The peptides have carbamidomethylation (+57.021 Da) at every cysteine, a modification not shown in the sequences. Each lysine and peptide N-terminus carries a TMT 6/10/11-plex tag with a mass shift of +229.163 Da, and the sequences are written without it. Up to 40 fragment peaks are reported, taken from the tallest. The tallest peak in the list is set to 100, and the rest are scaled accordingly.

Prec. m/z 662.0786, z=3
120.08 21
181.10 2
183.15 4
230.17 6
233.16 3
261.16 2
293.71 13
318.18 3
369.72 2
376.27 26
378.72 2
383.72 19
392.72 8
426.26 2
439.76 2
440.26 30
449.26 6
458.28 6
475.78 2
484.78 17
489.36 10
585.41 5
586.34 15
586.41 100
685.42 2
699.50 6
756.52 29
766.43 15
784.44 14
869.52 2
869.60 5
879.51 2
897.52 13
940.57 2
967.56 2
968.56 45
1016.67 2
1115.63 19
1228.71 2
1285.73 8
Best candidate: IDQPTLAFIGLPIK (confidence 99%)
Chemical formula: C89[13C]8H160N18[15N]2O23 | Explained intensity: 78% | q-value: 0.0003 | Species: Chaetomium thermophilum | Neutral mass: 1983.214 Da | Order not shown by the fragments: I1-D2, P4-T5
Annotation:
m/z 376.27: y1
m/z 489.36: y2
m/z 586.41: y3
m/z 293.71: y3²⁺
m/z 699.50: y4
m/z 756.52: y5
m/z 869.60: y6
m/z 1016.67: y7
m/z 458.28: b2
m/z 586.34: b3
m/z 784.44: b5
m/z 897.52: b6
m/z 968.56: b7
m/z 1115.63: b8
m/z 1228.71: b9
m/z 1285.73: b10
m/z 766.43: b5-H2O
m/z 879.51: b6-H2O
m/z 869.52: a6
m/z 940.57: a7
m/z 233.16: internal FI-CO
m/z 261.16: internal FI
m/z 318.18: internal FIG
m/z 120.08: imm. F
m/z 230.17: whole tag

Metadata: Biological source: Thermochaetoides thermophila. Sample conditions: strain: CGMCC 3.17990; material: mycelium; medium: CCM medium; time: 3 days growth; temperature: 30, 50 and 55 °C mixed in one TMT set; fraction: 6. The sample was digested using trypsin. The peptide ions were fragmented by HCD; the mass spectrometer was Q Exactive Plus.